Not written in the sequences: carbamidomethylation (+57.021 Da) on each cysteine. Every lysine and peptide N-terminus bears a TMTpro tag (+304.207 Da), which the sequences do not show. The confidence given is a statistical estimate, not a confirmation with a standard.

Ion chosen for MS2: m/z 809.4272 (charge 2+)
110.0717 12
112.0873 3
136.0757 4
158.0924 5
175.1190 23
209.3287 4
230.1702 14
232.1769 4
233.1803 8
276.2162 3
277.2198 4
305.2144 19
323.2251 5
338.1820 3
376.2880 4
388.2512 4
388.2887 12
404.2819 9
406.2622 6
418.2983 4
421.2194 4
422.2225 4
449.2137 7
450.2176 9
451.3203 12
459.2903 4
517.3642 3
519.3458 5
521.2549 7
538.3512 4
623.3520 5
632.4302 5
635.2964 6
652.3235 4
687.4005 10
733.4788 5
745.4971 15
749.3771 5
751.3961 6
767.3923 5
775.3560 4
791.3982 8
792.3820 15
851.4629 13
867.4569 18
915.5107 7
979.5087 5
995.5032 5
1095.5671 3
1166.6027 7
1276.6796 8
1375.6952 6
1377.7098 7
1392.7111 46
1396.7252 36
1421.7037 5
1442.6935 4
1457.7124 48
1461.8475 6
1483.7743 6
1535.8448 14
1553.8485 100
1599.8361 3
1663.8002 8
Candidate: M(+31.99)ALDVEIATYR (possible, 40%)
Ions assigned: 112.0873 imm R-NH3, 136.0757 imm Y, 158.0924 y1-NH3, 175.1190 y1, 305.2144 cleaved tag, 338.1820 y2, 421.2194 y3-H2O, 623.3520 y5, 749.3771 b4-H2O, 767.3923 b4, 851.4629 y7, 995.5032 b6

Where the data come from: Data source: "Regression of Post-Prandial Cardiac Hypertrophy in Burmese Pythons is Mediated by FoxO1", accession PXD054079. The sample derives from Python bivittatus. Sample conditions: material: heart ventricle tissue; mixed: pooled feeding timepoints (TMT multiplex). enzyme=trypsin. These spectra were measured on Q Exactive HF-X. Where isotope peaks gave a fragment's charge, it was converted to its singly charged m/z.